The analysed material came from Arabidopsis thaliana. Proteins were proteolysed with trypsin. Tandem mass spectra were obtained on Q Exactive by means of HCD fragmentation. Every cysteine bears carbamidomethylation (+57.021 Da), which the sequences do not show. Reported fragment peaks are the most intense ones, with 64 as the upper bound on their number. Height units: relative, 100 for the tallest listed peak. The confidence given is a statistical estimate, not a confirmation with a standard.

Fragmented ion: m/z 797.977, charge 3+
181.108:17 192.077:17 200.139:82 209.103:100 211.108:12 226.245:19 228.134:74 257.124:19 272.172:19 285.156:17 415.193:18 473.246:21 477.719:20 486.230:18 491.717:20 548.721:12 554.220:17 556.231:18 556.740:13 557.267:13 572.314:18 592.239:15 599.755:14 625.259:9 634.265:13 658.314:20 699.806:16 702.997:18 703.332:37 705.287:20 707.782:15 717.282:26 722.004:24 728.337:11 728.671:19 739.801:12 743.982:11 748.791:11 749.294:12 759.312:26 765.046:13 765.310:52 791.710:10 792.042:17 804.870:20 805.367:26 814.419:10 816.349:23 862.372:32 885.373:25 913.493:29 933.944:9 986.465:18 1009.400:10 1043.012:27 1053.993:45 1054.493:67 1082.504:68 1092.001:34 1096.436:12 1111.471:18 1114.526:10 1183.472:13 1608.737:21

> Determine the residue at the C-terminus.
T (threonine).

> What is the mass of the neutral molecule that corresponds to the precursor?
2390.909 Da, which is the difference m/z − 1.00728 multiplied by 3.

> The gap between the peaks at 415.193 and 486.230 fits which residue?
Peak-to-peak difference 71.037; matches alanine (A), residue mass 71.037.

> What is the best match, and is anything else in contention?
HASEEYVS[+79.9663]PESSM[+15.9949]GM[+15.9949]TAASAHT, 99%

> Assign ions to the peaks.
209.103 = b2 | 765.310 = precursor-H3PO4³⁺ | 862.372 = y9 | 717.282 = b6 | 885.373 = b8-H3PO4 | 816.349 = b7 | 658.314 = y7 | 705.287 = y14²⁺ | 491.717 = b9-H3PO4²⁺ | 257.124 = y2 | 486.230 = y5 | 1111.471 = b10-H3PO4 | 415.193 = y4 | 554.220 = b5 | 181.108 = a2 | 592.239 = y12²⁺ | 599.755 = b11-H3PO4²⁺ | 1183.472 = y12 | 557.267 = y6 | 739.801 = y15-H3PO4²⁺ | 548.721 = y11²⁺ | 1096.436 = y11 | 1009.400 = y10
Apparently also in the isolation window: NLGPGSEKPPNADQGDNQVSNPR/3 at m/z 797.72, with 228.134 = b2 | 272.172 = y2 | 285.156 = b3 | 473.246 = y4 | 572.314 = y5 | 814.419 = y7 | 986.465 = y9 | 1114.526 = y10 | 1608.737 = y15